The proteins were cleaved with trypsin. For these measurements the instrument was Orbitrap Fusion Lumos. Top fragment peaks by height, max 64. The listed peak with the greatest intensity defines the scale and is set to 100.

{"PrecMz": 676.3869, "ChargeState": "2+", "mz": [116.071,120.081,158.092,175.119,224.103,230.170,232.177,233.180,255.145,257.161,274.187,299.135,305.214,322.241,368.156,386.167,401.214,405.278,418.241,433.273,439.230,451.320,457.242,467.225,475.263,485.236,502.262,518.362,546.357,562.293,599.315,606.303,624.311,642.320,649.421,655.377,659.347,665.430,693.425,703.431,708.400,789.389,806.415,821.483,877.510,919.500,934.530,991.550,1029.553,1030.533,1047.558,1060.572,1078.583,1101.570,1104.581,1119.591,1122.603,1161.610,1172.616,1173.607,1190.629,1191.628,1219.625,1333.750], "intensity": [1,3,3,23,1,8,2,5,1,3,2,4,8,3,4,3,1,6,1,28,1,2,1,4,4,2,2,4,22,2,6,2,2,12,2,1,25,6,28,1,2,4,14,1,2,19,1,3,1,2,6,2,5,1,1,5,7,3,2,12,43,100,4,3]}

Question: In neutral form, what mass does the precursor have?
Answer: Take the m/z, subtract 1.00728, multiply what remains by 2, and you get 1350.759 Da.

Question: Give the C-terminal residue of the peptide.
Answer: R, arginine.

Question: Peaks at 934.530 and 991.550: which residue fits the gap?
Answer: The distance between the peaks is 57.020, which fits the residue mass of glycine (G), 57.021.

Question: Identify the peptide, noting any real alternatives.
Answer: (+304.21)-QLFPSGGSVR - 99%

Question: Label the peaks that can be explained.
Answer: 120.08 is immonium F, 158.09 is y1-NH3, 175.12 is y1, 257.16 is y2-NH3, 274.19 is y2, 299.14 is internal PSGG, 305.21 is intact tag, 386.17 is internal PSGGS, 401.21 is y4-NH3, 405.28 is a1, 418.24 is y4, 433.27 is b1, 475.26 is y5, 485.24 is internal PSGGSV, 518.36 is a2, 546.36 is b2, 562.29 is y6, 642.32 is y7-NH3, 659.35 is y7, 665.43 is a3, 693.43 is b3, 789.39 is y8-NH3, 806.42 is y8, 877.51 is b5, 919.50 is y9, 934.53 is b6, 991.55 is b7, 1060.57 is b8-H2O, 1078.58 is b8

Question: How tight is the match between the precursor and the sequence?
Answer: Since the calculated m/z is 676.3863, the error works out to +0.9 ppm.

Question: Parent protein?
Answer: Laminin subunit alpha-5 (Lama5, Q61001), residues 3083 to 3092 (shared; other genes: 2).

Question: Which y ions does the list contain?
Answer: y1, y2, y4, y5, y6, y7, y8 and y9.